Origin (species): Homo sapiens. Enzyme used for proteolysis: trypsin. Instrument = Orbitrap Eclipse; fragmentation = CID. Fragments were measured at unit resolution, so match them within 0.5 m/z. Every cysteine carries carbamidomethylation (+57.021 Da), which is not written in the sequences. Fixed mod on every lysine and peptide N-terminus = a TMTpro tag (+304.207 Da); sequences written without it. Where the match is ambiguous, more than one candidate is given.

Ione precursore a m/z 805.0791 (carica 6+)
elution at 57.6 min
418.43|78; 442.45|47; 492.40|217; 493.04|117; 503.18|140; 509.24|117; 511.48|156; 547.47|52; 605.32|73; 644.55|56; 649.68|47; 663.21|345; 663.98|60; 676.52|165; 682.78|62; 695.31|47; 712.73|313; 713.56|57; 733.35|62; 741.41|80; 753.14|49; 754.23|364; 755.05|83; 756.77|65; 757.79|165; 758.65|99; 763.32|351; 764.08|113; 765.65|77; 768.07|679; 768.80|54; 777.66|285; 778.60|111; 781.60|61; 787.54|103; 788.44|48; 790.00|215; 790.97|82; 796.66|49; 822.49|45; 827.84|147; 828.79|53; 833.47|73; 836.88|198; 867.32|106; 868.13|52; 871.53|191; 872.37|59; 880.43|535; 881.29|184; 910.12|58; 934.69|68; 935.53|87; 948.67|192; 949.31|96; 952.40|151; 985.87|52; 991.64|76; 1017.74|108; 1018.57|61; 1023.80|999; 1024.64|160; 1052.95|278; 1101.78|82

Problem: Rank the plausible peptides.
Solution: DKMPEDVTFSPQDETQTANHKPEEHPEENTK - 98%

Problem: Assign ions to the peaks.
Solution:
492.40 → b3++
511.48 → y6++
663.21 → b6++
712.73 → b7++
763.32 → b8++
880.43 → b10++

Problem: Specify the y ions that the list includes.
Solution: y6.

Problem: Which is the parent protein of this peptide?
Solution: Pleckstrin homology domain-containing family A member 5 (PLEKHA5, Q9HAU0), residues 1028 to 1058.

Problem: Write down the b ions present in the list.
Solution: b3, b6, b7, b8 and b10.